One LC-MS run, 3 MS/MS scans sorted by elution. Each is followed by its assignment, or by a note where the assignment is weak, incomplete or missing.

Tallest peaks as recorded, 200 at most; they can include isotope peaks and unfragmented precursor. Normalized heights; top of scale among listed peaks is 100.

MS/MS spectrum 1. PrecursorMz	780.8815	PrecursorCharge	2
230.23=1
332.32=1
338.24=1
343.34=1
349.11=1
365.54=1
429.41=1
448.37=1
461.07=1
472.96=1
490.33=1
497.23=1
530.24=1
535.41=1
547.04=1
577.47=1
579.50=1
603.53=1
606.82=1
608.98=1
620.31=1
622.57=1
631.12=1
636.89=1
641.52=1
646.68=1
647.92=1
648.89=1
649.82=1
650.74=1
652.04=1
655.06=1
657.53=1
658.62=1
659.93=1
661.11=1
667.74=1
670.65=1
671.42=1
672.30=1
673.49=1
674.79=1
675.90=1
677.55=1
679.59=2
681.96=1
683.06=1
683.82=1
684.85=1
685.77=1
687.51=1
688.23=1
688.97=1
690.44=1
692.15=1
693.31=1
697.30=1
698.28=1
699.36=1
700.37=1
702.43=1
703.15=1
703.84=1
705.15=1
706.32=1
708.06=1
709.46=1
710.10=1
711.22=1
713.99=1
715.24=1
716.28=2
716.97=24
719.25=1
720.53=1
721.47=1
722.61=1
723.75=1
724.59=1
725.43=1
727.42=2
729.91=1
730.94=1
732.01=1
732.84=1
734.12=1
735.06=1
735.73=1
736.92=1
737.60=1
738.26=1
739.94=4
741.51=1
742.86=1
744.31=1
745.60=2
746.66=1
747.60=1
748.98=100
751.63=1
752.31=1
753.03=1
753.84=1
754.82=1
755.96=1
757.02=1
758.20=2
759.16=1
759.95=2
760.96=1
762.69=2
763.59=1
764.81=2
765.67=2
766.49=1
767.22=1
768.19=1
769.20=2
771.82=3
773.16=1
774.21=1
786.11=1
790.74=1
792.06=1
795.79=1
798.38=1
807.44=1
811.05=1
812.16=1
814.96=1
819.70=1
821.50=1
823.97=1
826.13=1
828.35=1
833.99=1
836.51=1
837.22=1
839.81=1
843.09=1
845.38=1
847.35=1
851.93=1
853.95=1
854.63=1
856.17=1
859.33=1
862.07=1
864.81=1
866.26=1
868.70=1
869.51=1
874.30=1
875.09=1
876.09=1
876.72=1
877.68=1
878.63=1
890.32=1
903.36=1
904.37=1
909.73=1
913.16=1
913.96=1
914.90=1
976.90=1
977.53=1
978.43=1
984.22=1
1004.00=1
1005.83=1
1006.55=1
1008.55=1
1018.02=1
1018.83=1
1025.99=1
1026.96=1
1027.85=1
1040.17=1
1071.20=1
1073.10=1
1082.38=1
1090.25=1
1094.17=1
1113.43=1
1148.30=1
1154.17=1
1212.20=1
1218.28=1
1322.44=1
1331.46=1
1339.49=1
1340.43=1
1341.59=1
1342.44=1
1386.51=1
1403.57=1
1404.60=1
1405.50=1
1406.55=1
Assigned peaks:
* 771.82 = precursor-H2O^2
Matches:
  (tmt)-LM(ox)SQSM(ox)SSVSSR | weak
Measured neutral mass: 1559.748 Da

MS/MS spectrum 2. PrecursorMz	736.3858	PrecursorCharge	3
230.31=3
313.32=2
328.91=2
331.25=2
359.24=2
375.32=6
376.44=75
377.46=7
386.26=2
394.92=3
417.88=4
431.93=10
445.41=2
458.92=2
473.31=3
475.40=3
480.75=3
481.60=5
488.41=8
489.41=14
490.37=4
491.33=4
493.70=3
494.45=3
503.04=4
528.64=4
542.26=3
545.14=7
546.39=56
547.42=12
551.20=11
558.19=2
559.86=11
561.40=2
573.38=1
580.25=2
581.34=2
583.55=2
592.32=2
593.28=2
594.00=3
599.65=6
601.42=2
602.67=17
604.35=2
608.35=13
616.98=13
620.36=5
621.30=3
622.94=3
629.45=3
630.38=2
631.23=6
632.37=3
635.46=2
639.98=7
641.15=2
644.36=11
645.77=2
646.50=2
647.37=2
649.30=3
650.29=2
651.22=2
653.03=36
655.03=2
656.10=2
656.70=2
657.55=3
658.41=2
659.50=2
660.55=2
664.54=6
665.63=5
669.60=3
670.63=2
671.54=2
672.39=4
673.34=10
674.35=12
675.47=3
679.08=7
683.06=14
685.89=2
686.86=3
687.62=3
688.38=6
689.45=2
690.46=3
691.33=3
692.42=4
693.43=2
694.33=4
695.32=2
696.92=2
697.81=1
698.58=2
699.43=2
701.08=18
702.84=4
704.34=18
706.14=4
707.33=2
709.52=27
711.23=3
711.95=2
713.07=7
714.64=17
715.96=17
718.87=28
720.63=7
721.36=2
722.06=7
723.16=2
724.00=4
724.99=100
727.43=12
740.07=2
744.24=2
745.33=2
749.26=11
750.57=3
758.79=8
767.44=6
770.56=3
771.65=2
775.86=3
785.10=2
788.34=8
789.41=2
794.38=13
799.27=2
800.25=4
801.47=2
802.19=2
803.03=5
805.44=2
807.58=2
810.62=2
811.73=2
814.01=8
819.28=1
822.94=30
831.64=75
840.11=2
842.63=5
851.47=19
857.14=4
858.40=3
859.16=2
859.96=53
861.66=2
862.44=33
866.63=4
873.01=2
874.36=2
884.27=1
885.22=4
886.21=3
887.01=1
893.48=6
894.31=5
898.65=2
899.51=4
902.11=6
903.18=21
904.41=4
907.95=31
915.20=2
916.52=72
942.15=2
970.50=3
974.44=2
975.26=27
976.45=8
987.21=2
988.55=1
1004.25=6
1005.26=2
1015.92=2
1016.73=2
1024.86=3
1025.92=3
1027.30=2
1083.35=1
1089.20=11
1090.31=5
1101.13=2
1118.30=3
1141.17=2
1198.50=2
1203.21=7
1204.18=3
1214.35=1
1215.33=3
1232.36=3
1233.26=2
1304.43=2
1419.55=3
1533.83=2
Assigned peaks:
* 376.44 = y1
* 489.41 = y2
* 546.39 = y3
* 674.35 = y4
* 788.34 = y5
* 559.86 = y8^2
* 616.98 = y9^2
* 673.34 = y10^2
* 794.38 = y12^2
* 473.31 = b3
* 620.36 = b4
* 749.26 = b5
* 862.44 = b6
* 431.93 = b6^2
* 488.41 = b7^2
* 602.67 = b9^2
* 653.03 = b10^2
* 831.64 = b13^2
* 859.96 = b14^2
* 916.52 = b15^2
* 377.46 = y1 M+1
* 490.37 = y2 M+1
* 547.42 = y3 M+1
* 675.47 = y4 M+1
* 789.41 = y5 M+1
Matches:
  (tmt)-GGEM(ox)EILNNTDNQGIK(tmt) | very strong
Molecular formula: C86[13C]8H157N23[15N]2O33S
Explained intensity: 39%
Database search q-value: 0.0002
Measured neutral mass: 2206.136 Da

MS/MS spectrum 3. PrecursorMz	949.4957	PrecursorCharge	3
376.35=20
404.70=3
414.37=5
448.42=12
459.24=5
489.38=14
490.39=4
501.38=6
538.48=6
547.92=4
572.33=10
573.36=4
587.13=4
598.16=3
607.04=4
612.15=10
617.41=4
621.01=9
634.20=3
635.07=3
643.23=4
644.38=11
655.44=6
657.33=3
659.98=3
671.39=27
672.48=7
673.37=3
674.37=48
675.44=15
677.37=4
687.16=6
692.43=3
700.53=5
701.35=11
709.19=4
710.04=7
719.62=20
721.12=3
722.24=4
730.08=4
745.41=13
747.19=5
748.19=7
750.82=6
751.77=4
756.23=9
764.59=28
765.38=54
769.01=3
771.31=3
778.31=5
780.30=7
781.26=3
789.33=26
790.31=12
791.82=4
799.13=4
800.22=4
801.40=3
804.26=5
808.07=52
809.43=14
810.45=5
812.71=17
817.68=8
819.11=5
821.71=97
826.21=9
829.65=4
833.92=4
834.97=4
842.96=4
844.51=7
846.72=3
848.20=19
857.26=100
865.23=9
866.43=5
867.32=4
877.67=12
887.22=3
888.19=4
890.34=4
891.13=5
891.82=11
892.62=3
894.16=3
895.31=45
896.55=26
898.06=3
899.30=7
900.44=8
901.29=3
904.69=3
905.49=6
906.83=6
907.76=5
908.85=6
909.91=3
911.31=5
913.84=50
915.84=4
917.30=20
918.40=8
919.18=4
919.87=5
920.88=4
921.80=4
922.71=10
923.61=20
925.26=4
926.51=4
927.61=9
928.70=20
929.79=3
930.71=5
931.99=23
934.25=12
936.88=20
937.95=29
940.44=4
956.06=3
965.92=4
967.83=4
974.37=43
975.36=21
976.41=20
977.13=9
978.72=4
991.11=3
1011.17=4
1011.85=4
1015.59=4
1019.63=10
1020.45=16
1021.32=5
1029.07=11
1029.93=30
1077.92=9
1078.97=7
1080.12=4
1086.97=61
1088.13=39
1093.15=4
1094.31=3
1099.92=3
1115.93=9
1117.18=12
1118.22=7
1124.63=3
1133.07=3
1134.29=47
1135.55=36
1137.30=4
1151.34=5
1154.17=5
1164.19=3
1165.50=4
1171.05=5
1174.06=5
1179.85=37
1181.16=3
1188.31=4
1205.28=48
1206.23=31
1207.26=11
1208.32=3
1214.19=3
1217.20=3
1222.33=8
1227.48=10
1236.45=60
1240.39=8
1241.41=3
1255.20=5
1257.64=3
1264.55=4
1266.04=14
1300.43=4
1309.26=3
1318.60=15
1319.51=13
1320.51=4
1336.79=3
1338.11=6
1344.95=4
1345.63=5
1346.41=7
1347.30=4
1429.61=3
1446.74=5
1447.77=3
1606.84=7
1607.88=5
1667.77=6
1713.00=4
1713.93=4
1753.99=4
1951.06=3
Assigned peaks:
* 376.35 = y1
* 489.38 = y2
* 674.37 = y4
* 789.33 = y5
* 917.30 = y6
* 974.37 = y7
* 1134.29 = y8
* 1205.28 = y9
* 1318.60 = y10
* 877.67 = y13^2
* 572.33 = b4
* 671.39 = b5
* 895.31 = b7
* 448.42 = b7^2
* 1240.39 = b10
* 621.01 = b10^2
* 701.35 = b11^2
* 765.38 = b12^2
* 821.71 = b13^2
* 857.26 = b14^2
* 936.88 = b15^2
* 1029.93 = b17^2
* 1086.97 = b18^2
* 1115.93 = b19^2
* 1179.85 = b20^2
* 1236.45 = b21^2
* 1077.92 = b18-H2O^2
* 756.23 = b12-NH3^2 or b12-H2O^2
* 927.61 = y14^2 or b15-H2O^2
* 1020.45 = b17-H2O^2 or y16^2
* 1227.48 = b21-NH3^2 or b21-H2O^2
* 490.39 = y2 M+1
* 573.36 = b4 M+1
* 672.48 = b5 M+1
* 675.44 = y4 M+1
* 918.40 = y6 M+1
* 975.36 = y7 M+1
* 1206.23 = y9 M+1
* 1241.41 = b10 M+1
* 1319.51 = y10 M+1
Matches:
  (tmt)-ALSAVHSPTFC(cam)QLAC(cam)GQDGQLK(tmt) | very strong
Molecular formula: C117[13C]8H202N32[15N]2O37S2
Explained intensity: 48%
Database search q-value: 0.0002
Measured neutral mass: 2845.465 Da

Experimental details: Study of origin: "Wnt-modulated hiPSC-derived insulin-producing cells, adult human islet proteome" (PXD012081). Sampled organism(s): Homo sapiens. Conditions of this sample: run type: fraction series; material: hiPSC-derived pancreatic endocrine cells and adult pancreatic islets (mixed in TMT pool); extract: basic pH reversed-phase peptide fraction. The digesting enzyme was trypsin. MS instrument: Orbitrap Fusion | fragmentation: CID. Fragments were measured at unit resolution, so match them within 0.5 m/z.